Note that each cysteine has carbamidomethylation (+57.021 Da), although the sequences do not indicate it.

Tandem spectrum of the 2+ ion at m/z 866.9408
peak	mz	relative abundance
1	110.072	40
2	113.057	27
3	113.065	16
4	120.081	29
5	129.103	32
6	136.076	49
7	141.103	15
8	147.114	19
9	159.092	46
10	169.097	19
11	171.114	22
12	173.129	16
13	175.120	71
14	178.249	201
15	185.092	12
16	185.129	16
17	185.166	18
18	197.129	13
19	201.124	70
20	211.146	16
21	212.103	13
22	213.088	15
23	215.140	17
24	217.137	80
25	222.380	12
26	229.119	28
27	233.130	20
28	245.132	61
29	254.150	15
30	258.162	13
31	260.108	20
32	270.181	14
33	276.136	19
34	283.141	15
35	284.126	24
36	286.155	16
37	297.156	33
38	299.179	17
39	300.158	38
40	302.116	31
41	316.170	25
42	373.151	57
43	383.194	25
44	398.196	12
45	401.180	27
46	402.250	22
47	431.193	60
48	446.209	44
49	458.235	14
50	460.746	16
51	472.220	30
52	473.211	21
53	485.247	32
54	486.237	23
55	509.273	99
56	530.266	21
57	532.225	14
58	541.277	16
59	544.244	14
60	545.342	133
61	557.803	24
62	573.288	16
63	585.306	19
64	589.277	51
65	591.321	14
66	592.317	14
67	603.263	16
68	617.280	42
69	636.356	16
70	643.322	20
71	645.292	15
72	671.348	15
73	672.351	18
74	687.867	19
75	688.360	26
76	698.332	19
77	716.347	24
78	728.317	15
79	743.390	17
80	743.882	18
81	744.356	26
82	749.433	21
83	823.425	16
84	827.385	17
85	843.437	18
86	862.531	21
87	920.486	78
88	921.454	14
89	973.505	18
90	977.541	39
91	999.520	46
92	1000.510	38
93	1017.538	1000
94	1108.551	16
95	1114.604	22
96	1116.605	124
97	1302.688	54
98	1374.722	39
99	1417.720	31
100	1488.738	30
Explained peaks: 136.08 = immonium Y, 159.09 = immonium W, 173.13 = int(TV-CO), 175.12 = y1, 185.13 = int(LA), 197.13 = int(VP), 201.12 = int(TV), 217.14 = a2, 245.13 = b2, 258.16 = int(WV-CO), 286.16 = int(WV), 300.16 = int(LAD), 302.12 = int(DW), 316.17 = b3, 373.15 = int(ADW), 401.18 = int(DWV), 431.19 = b4, 460.75 = y8++, 472.22 = int(ADWV), 486.24 = int(LADW), 509.27 = y9++, 544.24 = int(PPYDA), 545.34 = y5, 617.28 = b5, 645.29 = int(PPYDAT), 698.33 = b6-H2O, 716.35 = b6, 823.43 = y7, 920.49 = y8, 999.52 = y9-H2O, 1000.51 = y9-NH3, 1017.54 = y9, 1116.61 = y10, 1302.69 = y11, 1417.72 = y12, 1488.74 = y13
Suggested sequence: MLADWVPPYDATVVR, 99%
Mods: none; Molecular formula: C80H121N19O22S; Theoretical neutral mass: 1731.8654 Da; Precursor error: +0.9 ppm; Explained intensity: 62%

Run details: The material is from Moorella thermoacetica ATCC 39073. Recorded for this sample: strain: ATCC 39073. The protein sample was treated with trypsin for digestion. Instrument: Orbitrap Fusion Lumos; fragmentation: HCD.